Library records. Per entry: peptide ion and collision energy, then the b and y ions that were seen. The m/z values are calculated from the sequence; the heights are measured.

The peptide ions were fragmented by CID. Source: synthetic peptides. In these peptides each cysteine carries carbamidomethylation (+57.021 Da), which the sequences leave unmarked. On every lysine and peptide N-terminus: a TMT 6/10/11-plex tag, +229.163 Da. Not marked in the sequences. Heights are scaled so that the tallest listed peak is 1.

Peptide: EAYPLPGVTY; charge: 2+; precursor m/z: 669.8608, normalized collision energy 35
• 283.129 — 0.14 [y2]
• 430.250 — 0.01 [b2]
• 536.271 — 0.80 [y5]
• 593.313 — 0.12 [b3]
• 746.408 — 0.11 [y7]
• 803.450 — 1.00 [b5]
• 909.472 — 0.01 [y8]
• 957.524 — 0.04 [b7]
• 1056.593 — 0.29 [b8]

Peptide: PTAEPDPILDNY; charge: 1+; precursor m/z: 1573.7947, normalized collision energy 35
• 499.308 — 0.04 [b3]
• 628.350 — 0.29 [b4]
• 725.403 — 0.02 [b5]
• 734.372 — 0.03 [y6]
• 840.430 — 1.00 [b6]
• 937.483 — 0.01 [b7]
• 946.452 — 0.05 [y8]
• 1050.567 — 0.11 [b8]
• 1163.651 — 0.10 [b9]
• 1278.678 — 0.54 [b10]
• 1392.721 — 0.12 [b11]

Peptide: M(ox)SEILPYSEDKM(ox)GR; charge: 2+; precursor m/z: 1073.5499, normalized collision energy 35
• 593.280 — 0.18 [b3]
• 706.364 — 0.27 [b4]
• 736.434 — 0.82 [y4]
• 819.448 — 0.64 [b5]
• 851.461 — 0.18 [y5]
• 1295.639 — 0.09 [b9]
• 1327.651 — 1.00 [y9]
• 1410.666 — 0.82 [b10]
• 1440.735 — 0.27 [y10]
• 1553.819 — 0.18 [y11]
• 1769.894 — 0.09 [y13]

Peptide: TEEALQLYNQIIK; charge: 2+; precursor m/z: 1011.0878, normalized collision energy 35
• 331.218 — 0.04 [b1]
• 376.276 — 0.67 [y1]
• 460.260 — 0.21 [b2]
• 489.360 — 0.46 [y2]
• 560.850 — 0.10 [y7++]
• 589.303 — 0.39 [b3]
• 602.444 — 0.45 [y3]
• 660.340 — 0.48 [b4]
• 730.502 — 0.16 [y4]
• 773.424 — 0.53 [b5]
• 781.461 — 0.04 [y11++]
• 844.545 — 0.36 [y5]
• 845.982 — 0.16 [y12++]
• 901.483 — 1.00 [b6]
• 1014.567 — 0.22 [b7]
• 1120.693 — 0.41 [y7]
• 1177.630 — 0.29 [b8]
• 1248.751 — 0.36 [y8]
• 1291.673 — 0.11 [b9]
• 1361.835 — 0.20 [y9]
• 1419.732 — 0.30 [b10]
• 1432.873 — 0.20 [y10]
• 1532.816 — 0.23 [b11]
• 1561.915 — 0.08 [y11]
• 1645.900 — 0.31 [b12]
• 1690.958 — 0.04 [y12]

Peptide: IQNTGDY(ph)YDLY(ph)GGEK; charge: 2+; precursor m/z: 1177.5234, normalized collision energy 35
• 343.254 — 0.09 [b1]
• 376.276 — 0.24 [y1]
• 471.313 — 0.20 [b2]
• 505.318 — 0.08 [y2]
• 545.755 — 0.01 [y7++]
• 562.340 — 0.09 [y3]
• 585.356 — 0.23 [b3]
• 619.361 — 0.38 [y4]
• 686.403 — 0.17 [b4]
• 743.425 — 0.11 [b5]
• 748.801 — 0.02 [y9++]
• 858.452 — 0.95 [b6]
• 862.391 — 0.31 [y5]
• 975.475 — 1.00 [y6]
• 1006.400 — 0.01 [y14++]
• 1090.502 — 0.36 [y7]
• 1101.482 — 0.15 [b7]
• 1253.565 — 0.23 [y8]
• 1264.545 — 0.17 [b8]
• 1379.572 — 0.71 [b9]
• 1492.656 — 0.16 [b10]
• 1496.595 — 0.54 [y9]
• 1611.622 — 0.07 [y10]
• 1668.643 — 0.23 [y11]
• 1735.686 — 0.09 [b11]
• 1769.691 — 0.14 [y12]
• 1792.707 — 0.05 [b12]
• 1849.728 — 0.04 [b13]
• 1883.734 — 0.09 [y13]
• 1978.771 — 0.18 [b14]

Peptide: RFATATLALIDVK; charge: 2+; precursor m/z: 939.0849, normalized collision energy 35
• 376.276 — 0.32 [y1]
• 386.271 — 0.04 [b1]
• 444.292 — 0.02 [y6++]
• 475.344 — 0.77 [y2]
• 495.800 — 0.01 [b7++]
• 500.834 — 0.02 [y7++]
• 531.319 — 0.06 [b8++]
• 586.876 — 0.06 [y9++]
• 587.861 — 0.09 [b9++]
• 590.371 — 0.16 [y3]
• 604.377 — 0.03 [b3]
• 637.400 — 0.01 [y10++]
• 644.403 — 0.04 [b10++]
• 672.919 — 0.03 [y11++]
• 701.916 — 0.28 [b11++]
• 703.455 — 0.13 [y4]
• 705.424 — 0.02 [b4]
• 746.453 — 0.02 [y12++]
• 751.451 — 0.04 [b12++]
• 776.462 — 0.17 [b5]
• 816.539 — 0.12 [y5]
• 877.509 — 0.07 [b6]
• 887.576 — 0.16 [y6]
• 990.593 — 0.09 [b7]
• 1000.660 — 0.05 [y7]
• 1061.630 — 0.11 [b8]
• 1101.708 — 0.07 [y8]
• 1172.745 — 0.04 [y9]
• 1174.715 — 0.11 [b9]
• 1273.793 — 0.04 [y10]
• 1287.799 — 0.12 [b10]
• 1344.830 — 0.03 [y11]
• 1402.826 — 1.00 [b11]
• 1491.898 — 0.08 [y12]
• 1501.894 — 0.21 [b12]

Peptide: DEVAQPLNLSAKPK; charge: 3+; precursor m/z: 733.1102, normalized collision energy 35
• 345.197 — 0.16 [b1]
• 376.276 — 0.11 [y1]
• 415.797 — 0.06 [y3++]
• 451.315 — 0.06 [y4++]
• 473.328 — 0.67 [y2]
• 474.240 — 0.36 [b2]
• 494.831 — 0.13 [y5++]
• 551.373 — 0.08 [y6++]
• 573.308 — 0.19 [b3]
• 608.395 — 0.14 [y7++]
• 644.345 — 0.20 [b4]
• 664.937 — 0.03 [y8++]
• 713.463 — 0.40 [y9++]
• 772.404 — 0.65 [b5]
• 777.493 — 0.05 [y10++]
• 813.011 — 0.17 [y11++]
• 830.586 — 0.12 [y3]
• 863.001 — 1.00 [b12++]
• 901.624 — 0.14 [y4]
• 911.527 — 0.03 [b13++]
• 927.067 — 0.16 [y13++]
• 982.541 — 0.06 [b7]
• 988.656 — 0.21 [y5]
• 1096.584 — 0.06 [b8]
• 1101.740 — 0.06 [y6]
• 1209.668 — 0.04 [b9]
• 1215.782 — 0.04 [y7]
• 1296.700 — 0.01 [b10]
• 1367.737 — 0.02 [b11]
• 1425.919 — 0.04 [y9]

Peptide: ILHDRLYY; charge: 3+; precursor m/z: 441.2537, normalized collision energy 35
• 182.081 — 0.16 [y1]
• 297.202 — 0.16 [b3++]
• 343.254 — 0.12 [b1]
• 345.145 — 0.07 [y2]
• 354.716 — 0.12 [b4++]
• 432.766 — 0.22 [b5++]
• 433.711 — 0.11 [y6++]
• 456.338 — 0.41 [b2]
• 458.229 — 0.02 [y3]
• 489.308 — 0.45 [b6++]
• 490.253 — 0.06 [y7++]
• 570.840 — 1.00 [b7++]
• 614.330 — 0.07 [y4]
• 708.424 — 0.04 [b4]
• 729.357 — 0.30 [y5]
• 866.416 — 0.02 [y6]

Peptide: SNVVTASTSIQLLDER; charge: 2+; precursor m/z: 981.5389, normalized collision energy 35
• 304.162 — 0.54 [y2]
• 317.202 — 0.12 [b1]
• 419.188 — 0.07 [y3]
• 431.245 — 0.47 [b2]
• 487.269 — 0.04 [y8++]
• 530.314 — 0.63 [b3]
• 532.273 — 0.06 [y4]
• 629.382 — 0.86 [b4]
• 645.357 — 0.12 [y5]
• 667.352 — 0.03 [y12++]
• 716.886 — 0.04 [y13++]
• 730.430 — 0.46 [b5]
• 766.420 — 0.05 [y14++]
• 773.415 — 0.17 [y6]
• 801.467 — 0.45 [b6]
• 823.441 — 0.11 [y15++]
• 886.499 — 0.21 [y7]
• 888.499 — 0.33 [b7]
• 973.531 — 0.15 [y8]
• 989.547 — 0.09 [b8]
• 1074.579 — 0.28 [y9]
• 1076.578 — 0.15 [b9]
• 1161.611 — 0.59 [y10]
• 1189.663 — 0.23 [b10]
• 1232.648 — 0.53 [y11]
• 1317.721 — 0.20 [b11]
• 1333.696 — 1.00 [y12]
• 1430.805 — 0.08 [b12]
• 1432.764 — 0.66 [y13]
• 1531.833 — 0.14 [y14]
• 1543.889 — 0.11 [b13]
• 1645.875 — 0.17 [y15]
• 1658.916 — 0.80 [b14]
• 1787.959 — 0.14 [b15]

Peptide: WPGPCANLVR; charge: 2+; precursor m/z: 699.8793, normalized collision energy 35
• 415.221 — 0.04 [y7++]
• 416.250 — 0.35 [b1]
• 492.258 — 0.05 [y9++]
• 570.324 — 0.03 [b3]
• 572.352 — 0.02 [y5]
• 667.377 — 0.04 [b4]
• 827.407 — 0.02 [b5]
• 829.435 — 0.03 [y7]
• 886.456 — 0.04 [y8]
• 898.444 — 0.01 [b6]
• 983.509 — 1.00 [y9]
• 1012.487 — 0.02 [b7]
• 1125.571 — 0.02 [b8]
• 1224.640 — 0.04 [b9]

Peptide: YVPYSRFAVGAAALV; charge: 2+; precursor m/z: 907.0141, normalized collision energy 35
• 393.234 — 0.15 [b1]
• 492.302 — 0.18 [b2]
• 501.303 — 0.01 [y6]
• 571.813 — 0.02 [b7++]
• 589.355 — 0.02 [b3]
• 600.372 — 0.01 [y7]
• 607.332 — 0.03 [b8++]
• 656.866 — 0.04 [b9++]
• 661.367 — 0.01 [y13++]
• 671.409 — 0.06 [y8]
• 685.377 — 0.07 [b10++]
• 710.901 — 0.01 [y14++]
• 720.896 — 0.16 [b11++]
• 752.418 — 0.04 [b4]
• 756.414 — 0.45 [b12++]
• 791.933 — 1.00 [b13++]
• 818.477 — 0.06 [y9]
• 839.450 — 0.07 [b5]
• 848.475 — 0.87 [b14++]
• 974.578 — 0.01 [y10]
• 995.551 — 0.02 [b6]
• 1061.610 — 0.02 [y11]
• 1142.620 — 0.03 [b7]
• 1213.657 — 0.02 [b8]
• 1312.725 — 0.03 [b9]
• 1321.726 — 0.40 [y13]
• 1369.747 — 0.01 [b10]
• 1420.795 — 0.08 [y14]
• 1440.784 — 0.02 [b11]
• 1511.821 — 0.02 [b12]
• 1582.858 — 0.03 [b13]

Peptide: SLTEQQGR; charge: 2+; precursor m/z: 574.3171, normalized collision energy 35
• 175.119 — 0.08 [y1]
• 232.140 — 0.05 [y2]
• 309.154 — 0.01 [y5++]
• 317.202 — 0.24 [b1]
• 359.678 — 0.01 [y6++]
• 360.199 — 0.07 [y3]
• 416.220 — 0.02 [y7++]
• 430.286 — 0.24 [b2]
• 488.258 — 0.83 [y4]
• 531.334 — 0.41 [b3]
• 617.300 — 0.12 [y5]
• 660.377 — 1.00 [b4]
• 718.348 — 0.37 [y6]
• 788.435 — 0.44 [b5]
• 831.432 — 0.36 [y7]
• 916.494 — 0.34 [b6]
• 973.515 — 0.29 [b7]